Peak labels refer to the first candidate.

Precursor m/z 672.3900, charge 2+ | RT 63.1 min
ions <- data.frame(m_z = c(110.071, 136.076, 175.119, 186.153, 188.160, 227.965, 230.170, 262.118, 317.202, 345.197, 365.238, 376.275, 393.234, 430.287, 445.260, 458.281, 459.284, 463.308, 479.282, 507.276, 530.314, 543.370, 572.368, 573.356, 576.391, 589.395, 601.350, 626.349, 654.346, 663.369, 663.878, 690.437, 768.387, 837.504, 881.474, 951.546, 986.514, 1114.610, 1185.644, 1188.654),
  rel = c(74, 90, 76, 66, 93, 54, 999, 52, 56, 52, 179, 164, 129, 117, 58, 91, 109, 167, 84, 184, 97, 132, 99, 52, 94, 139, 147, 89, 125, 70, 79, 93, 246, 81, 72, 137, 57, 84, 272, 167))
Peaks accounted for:
Y immonium	136.08
intact tag	230.17
a1	365.24
y1	376.28
b1	393.23
y2	463.31
a2	479.28
b2	507.28
y3	576.39
a3	626.35
b3	654.35
parent-NH3^2	663.88
y4	690.44
b4	768.39
y5	837.50
b5	881.47
y6	951.55
Assignment: (tmt)-YNFNISK(tmt) 99%
PTMs: a TMT 6/10/11-plex tag on the N-terminus and a TMT 6/10/11-plex tag on K7 | Error: +0.3 ppm | Matched intensity: 58% | Backbone bonds with an ion: 6 of 6 | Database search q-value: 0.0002 | From protein: Acetyl-coenzyme A synthetase (AcCoAS, Q9VP61) | Location: 62-68 | Neutral mass: 1342.765 Da

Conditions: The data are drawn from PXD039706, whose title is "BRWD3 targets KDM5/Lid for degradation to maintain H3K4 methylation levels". Sample from Drosophila melanogaster. Recorded for this sample: material: embryos; time: 18-24 h after egg laying; extract: anti-HA immunoprecipitation; mixed conditions: BRWD3-HA IP and Oregon-R control IP, 3 replicates each. Proteolysis was carried out with trypsin. Instrument: Orbitrap Fusion (fragmentation by HCD).